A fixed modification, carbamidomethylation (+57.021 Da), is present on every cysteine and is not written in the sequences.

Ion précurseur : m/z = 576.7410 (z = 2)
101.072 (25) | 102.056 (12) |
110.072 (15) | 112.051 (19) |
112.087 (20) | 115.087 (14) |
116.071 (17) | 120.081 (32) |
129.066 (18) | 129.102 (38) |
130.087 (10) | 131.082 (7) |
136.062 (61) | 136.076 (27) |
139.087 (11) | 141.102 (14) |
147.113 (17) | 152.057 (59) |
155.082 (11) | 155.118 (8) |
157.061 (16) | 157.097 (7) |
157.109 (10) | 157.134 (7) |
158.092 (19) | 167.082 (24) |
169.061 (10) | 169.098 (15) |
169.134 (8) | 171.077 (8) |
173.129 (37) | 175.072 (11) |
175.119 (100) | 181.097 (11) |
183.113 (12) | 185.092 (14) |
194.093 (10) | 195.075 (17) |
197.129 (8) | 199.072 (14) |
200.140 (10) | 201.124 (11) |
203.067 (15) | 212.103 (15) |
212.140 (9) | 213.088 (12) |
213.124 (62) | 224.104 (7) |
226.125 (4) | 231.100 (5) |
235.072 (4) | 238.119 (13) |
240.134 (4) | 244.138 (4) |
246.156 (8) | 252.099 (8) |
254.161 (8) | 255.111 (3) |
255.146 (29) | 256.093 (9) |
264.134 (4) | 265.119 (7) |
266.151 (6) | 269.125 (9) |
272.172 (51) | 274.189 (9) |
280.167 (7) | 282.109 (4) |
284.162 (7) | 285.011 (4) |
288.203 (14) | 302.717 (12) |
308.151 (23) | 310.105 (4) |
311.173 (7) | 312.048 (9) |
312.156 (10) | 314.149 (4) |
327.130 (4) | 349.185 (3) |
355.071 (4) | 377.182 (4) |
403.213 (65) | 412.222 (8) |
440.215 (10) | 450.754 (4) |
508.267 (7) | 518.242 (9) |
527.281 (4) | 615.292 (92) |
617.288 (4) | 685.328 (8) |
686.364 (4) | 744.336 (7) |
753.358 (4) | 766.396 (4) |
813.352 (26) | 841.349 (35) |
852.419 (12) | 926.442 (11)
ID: GALS[Phospho]EPDMPR, probability 0.99
Mods: phosphorylation on S4
Formula: C44H74N13O19PS
Share of listed intensity explained: 35%
Bonds covered: 7 of 9
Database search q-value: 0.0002
From protein: Glucan 1, 4-alpha-glucosidase (NCU03685, V5IM10)
Position in protein: 337-346
Taxon: Neurospora crassa
Precursor neutral mass: 1151.467 Da
Residues whose order the peaks leave open: G1-A2, L3-S4
Marked peaks:
101.072 a2
102.056 Imm-E
112.087 Imm-R-17
129.066 b2
157.109 y1-18
158.092 y1-17
175.119 y1
254.161 y2-18
255.146 y2-17
272.172 y2
308.151 y5^2
311.173 b4-98
403.213 y3
440.215 b5-98
518.242 y4
615.292 y5
744.336 y6
813.352 y7-98
926.442 y8-98

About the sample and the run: Material from Neurospora crassa was analysed. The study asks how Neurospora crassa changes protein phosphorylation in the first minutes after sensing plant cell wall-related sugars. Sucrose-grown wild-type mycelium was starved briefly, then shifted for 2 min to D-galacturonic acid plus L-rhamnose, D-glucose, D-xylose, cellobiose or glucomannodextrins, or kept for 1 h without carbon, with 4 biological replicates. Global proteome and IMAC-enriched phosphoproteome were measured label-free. Conditions of this sample: strain: FGSC 2489; genotype: wild type; medium: Vogel's salts, pre-grown on 2% sucrose; treatment: D-glucose; dose: 2 mM; time: 2 minute; extract: IMAC phosphopeptide enrichment. The peptides result from digestion with trypsin. Spectrometer: Q Exactive.